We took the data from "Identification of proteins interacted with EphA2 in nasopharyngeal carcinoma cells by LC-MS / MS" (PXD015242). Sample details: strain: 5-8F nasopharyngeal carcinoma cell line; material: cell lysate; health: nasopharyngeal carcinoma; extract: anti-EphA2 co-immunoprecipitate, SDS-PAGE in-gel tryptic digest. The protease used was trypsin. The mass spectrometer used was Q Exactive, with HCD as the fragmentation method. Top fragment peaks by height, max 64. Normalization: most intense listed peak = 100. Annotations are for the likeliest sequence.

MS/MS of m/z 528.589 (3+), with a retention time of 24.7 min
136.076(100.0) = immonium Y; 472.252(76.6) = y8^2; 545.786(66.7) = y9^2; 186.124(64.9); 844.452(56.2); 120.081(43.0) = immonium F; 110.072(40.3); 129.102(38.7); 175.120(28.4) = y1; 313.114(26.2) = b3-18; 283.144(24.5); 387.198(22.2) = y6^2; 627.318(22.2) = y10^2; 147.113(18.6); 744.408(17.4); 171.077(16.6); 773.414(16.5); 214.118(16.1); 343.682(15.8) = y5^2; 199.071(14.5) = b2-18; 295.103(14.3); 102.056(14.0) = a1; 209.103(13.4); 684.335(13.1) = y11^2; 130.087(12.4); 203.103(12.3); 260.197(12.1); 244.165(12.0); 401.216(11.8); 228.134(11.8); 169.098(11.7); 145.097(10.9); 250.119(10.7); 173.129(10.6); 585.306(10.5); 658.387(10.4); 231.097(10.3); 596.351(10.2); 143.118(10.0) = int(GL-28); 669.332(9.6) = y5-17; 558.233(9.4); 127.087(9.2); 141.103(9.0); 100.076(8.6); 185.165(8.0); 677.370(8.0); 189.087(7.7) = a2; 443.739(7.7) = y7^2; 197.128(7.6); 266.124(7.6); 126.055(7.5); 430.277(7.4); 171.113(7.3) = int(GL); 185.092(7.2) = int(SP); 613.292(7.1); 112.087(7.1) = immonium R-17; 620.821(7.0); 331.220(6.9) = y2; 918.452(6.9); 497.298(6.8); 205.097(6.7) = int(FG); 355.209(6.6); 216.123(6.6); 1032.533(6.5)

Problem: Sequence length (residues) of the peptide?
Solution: 13 residues.

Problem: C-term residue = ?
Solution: Arginine (R).

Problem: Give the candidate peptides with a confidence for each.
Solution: ESNYFGLSPEERR (0.99)

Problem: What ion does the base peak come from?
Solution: The peak at m/z 136.076 is assigned to immonium Y, which represents the immonium ion of tyrosine.

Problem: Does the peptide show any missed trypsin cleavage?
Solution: Count: 1. Location: after R12.